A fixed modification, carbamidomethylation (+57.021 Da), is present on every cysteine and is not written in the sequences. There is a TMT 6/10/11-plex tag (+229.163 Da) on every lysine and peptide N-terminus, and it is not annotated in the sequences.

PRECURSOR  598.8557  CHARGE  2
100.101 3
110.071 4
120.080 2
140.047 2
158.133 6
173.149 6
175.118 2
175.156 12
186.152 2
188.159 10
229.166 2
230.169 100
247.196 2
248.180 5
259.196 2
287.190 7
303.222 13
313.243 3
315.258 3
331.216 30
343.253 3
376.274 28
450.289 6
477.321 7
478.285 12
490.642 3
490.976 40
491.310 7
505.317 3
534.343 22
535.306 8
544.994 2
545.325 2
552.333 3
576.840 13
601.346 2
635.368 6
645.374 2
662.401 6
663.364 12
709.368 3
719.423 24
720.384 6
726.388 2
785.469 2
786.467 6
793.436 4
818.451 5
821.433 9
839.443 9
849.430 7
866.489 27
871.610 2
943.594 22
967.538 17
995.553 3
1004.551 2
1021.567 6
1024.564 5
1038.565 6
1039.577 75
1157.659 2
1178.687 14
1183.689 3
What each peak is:
- y1, 376.27
- y3, 534.34
- y4, 662.40
- y5, 719.42
- y6, 866.49
- b1, 331.22
- b2, 478.29
- b3, 535.31
- b4, 663.36
- b6, 821.43
- y4-NH3, 645.37
- a1, 303.22
- a2, 450.29
- a4, 635.37
- a6, 793.44
- imm. F, 120.08
- whole tag, 230.17
Candidates, best first:
#1 TFGQASK - 55%

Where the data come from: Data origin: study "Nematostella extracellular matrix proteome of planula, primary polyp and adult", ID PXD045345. Biological source: Nematostella vectensis. Sample details: material: decellularized mesoglea (extracellular matrix). The digesting enzyme was trypsin. The instrument in this experiment was Q Exactive.